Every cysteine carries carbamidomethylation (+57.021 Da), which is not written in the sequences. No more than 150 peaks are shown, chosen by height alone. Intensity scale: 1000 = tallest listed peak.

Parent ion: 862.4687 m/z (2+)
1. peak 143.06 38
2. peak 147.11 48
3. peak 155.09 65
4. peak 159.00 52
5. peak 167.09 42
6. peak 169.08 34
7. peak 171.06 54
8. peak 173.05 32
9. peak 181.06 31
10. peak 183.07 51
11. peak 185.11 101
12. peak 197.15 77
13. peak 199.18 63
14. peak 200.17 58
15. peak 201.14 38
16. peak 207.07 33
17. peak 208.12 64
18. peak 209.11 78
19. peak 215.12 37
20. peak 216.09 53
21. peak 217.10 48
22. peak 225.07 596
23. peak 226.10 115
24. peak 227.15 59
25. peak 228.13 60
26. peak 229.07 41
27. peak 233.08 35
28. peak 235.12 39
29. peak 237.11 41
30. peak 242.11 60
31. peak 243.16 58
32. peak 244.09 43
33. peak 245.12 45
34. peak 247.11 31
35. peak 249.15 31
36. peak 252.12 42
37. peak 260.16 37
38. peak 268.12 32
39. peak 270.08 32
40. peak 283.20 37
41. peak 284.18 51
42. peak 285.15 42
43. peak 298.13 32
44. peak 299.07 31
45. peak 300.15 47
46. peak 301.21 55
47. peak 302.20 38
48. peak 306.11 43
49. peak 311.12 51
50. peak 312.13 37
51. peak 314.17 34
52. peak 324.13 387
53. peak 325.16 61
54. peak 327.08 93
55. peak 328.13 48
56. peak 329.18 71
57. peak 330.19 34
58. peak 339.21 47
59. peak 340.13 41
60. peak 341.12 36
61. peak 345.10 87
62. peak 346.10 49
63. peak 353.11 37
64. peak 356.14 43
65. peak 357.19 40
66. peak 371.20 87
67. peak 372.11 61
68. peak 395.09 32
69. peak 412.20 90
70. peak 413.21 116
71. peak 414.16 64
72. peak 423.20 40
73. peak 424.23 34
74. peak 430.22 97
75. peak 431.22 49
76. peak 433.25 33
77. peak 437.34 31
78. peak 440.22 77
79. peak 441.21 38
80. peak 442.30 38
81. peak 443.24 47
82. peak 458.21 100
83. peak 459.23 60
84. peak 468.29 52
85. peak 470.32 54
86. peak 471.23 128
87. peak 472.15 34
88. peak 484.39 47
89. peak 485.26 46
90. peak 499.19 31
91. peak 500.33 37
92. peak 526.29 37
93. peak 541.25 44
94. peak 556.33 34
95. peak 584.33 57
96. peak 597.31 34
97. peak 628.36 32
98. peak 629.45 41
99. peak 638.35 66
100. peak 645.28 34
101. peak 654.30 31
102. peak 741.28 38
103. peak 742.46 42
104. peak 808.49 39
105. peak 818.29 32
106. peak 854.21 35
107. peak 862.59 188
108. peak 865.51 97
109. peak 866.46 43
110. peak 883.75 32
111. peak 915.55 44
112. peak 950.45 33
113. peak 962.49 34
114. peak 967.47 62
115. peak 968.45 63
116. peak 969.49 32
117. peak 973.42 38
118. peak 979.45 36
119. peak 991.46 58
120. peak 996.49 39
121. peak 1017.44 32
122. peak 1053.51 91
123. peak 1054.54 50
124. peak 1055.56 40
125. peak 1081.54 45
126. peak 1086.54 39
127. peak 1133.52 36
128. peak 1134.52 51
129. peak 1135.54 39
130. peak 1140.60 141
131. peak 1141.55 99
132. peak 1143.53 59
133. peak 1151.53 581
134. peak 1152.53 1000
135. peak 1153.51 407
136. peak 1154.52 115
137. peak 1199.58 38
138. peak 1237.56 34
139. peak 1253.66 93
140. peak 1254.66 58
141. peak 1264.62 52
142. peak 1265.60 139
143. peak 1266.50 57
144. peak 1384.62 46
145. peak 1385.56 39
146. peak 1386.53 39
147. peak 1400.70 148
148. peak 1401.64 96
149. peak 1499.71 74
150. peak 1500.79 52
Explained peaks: 155.09 -> y1 +K[Label:13C(6)15N(2)], 226.10 -> y2 +A, 339.21 -> y3 +I, 468.29 -> y4 +E, 638.35 -> y6 +GL, 808.49 -> y8 +GL, 865.51 -> y9 +G, 996.49 -> y10 +M, 1053.51 -> y11 +G, 1140.60 -> y12 +S, 1253.66 -> y13 +L, 1400.70 -> y14 +F, 1499.71 -> y15 +V, 225.07 -> b2 +SH, 324.13 -> b3 +V, 471.23 -> b4 +F, 584.33 -> b5 +L, 430.22 -> b8 2+ +SGM, 973.42 -> b10 +GG, 1086.54 -> b11 +L, 1143.53 -> b12 +G, 209.11 -> y2-NH3, 207.07 -> b2-H2O, 306.11 -> b3-H2O, 197.15 -> a2, 443.24 -> a4, 556.33 -> a5, 472.15 -> b4 isotope, 866.46 -> y9 isotope, 1054.54 -> y11 isotope, 1141.55 -> y12 isotope, 1254.66 -> y13 isotope, 1401.64 -> y14 isotope, 1500.79 -> y15 isotope
Call: SHVFLSGMGGLGLEIAK[Label:13C(6)15N(2)], very strong, 99%
PTMs: a heavy SILAC label on K17
Theoretical neutral mass: 1722.9218 Da
Cleavages seen: 15 of 16
Species: Homo sapiens
Observed mass: 1722.923 Da
Stretches of unproven order: S1-H2

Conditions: The material is from Homo sapiens. The experiment used Orbitrap Fusion as its mass spectrometer. The fragment scans are low resolution (about ±0.5 m/z).